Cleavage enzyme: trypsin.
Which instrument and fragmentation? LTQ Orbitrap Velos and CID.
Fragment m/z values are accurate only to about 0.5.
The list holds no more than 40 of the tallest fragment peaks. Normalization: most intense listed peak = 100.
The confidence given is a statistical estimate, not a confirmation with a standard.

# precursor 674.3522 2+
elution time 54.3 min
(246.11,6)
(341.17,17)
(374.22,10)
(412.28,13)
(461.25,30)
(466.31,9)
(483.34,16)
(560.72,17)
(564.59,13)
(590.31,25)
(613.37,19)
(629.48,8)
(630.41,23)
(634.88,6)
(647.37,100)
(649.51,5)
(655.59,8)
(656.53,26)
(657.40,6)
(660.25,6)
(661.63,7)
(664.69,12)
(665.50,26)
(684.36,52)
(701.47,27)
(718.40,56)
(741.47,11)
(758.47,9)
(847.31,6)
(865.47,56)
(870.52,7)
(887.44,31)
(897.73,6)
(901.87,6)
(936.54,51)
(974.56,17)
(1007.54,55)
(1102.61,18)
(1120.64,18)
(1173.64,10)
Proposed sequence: NLLAAFAGESQAR (99%)
Mods: none
Theoretical neutral mass: 1346.6943 Da
Precursor error: -3.3 ppm
Matched intensity: 82%
Backbone bonds with an ion: 11 of 12
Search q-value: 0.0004
Order taken from the database: N1-L2
Marked peaks: 246.11 [y2], 341.17 [b3], 374.22 [y3], 412.28 [b4], 461.25 [y4], 466.31 [b5-NH3], 483.34 [b5], 560.72 [y11 2+], 590.31 [y5], 613.37 [b6-NH3], 629.48 [y6-H2O], 630.41 [b6], 647.37 [y6], 665.50 [p-H2O 2+], 701.47 [b7], 718.40 [y7], 741.47 [b8-NH3], 758.47 [b8], 847.31 [y8-H2O], 865.47 [y8], 870.52 [b9-NH3], 887.44 [b9], 936.54 [y9], 974.56 [b10], 1007.54 [y10], 1102.61 [b11], 1120.64 [y11], 1173.64 [b12]